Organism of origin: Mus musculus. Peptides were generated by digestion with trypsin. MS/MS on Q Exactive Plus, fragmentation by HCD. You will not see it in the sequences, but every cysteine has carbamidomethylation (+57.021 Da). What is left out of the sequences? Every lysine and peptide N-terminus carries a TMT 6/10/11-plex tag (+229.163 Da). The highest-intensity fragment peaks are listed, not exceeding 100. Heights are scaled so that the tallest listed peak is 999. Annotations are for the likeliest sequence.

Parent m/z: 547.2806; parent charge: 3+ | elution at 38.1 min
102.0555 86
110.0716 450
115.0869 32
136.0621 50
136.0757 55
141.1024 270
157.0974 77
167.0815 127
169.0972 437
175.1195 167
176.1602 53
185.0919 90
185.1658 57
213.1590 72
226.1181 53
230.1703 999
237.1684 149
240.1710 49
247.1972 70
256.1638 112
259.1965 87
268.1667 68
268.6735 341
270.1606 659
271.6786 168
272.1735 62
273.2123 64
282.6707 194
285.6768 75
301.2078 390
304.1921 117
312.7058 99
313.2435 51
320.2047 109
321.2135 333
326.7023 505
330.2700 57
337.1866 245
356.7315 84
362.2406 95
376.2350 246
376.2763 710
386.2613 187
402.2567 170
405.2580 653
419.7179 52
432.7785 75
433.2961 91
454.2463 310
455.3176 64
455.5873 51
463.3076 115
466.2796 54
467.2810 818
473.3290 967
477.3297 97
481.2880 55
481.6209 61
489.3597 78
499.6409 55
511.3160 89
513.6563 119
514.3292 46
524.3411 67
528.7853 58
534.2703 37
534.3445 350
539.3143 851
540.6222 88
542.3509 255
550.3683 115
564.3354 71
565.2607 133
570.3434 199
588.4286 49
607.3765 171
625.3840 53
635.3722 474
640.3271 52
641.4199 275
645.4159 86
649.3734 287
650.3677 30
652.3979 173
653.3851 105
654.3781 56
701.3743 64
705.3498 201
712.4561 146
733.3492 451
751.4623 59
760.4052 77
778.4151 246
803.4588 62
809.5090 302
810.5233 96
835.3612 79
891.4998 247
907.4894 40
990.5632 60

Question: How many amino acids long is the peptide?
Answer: Length: 11 residues.

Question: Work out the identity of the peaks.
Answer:
376.2763  y1 +K
473.3290  y2 +P
237.1684  y2 2+
640.3271  y3 +S[Phospho]
907.4894  y6 +PAV
454.2463  y6 2+
301.2078  b1 +A
565.2607  b3 +PS[Phospho]
733.3492  b5 +PA
455.3176  y2-H2O
542.3509  y3-H3PO4
271.6786  y3-H3PO4 2+
641.4199  y4-H3PO4
321.2135  y4-H3PO4 2+
712.4561  y5-H3PO4
356.7315  y5-H3PO4 2+
809.5090  y6-H3PO4
405.2580  y6-H3PO4 2+
467.2810  b3-H3PO4
564.3354  b4-H3PO4
635.3722  b5-H3PO4
803.4588  b7-H3PO4
273.2123  a1
705.3498  a5
268.1667  internal-PAV
337.1866  internal-PAPA
230.1703  intact tag

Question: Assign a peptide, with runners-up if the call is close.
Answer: {"APS[Phospho]PAPAVS[Phospho]PK": "very strong"}
Likely also present: TAHIVLEDGTK, 3+, precursor 547.99. Ions: b2 402.2567, y3 534.3445, b3 539.3143, y4 649.3734, b4 652.3979, b5 751.4623, y5 778.4151, y6 891.4998, y7 990.5632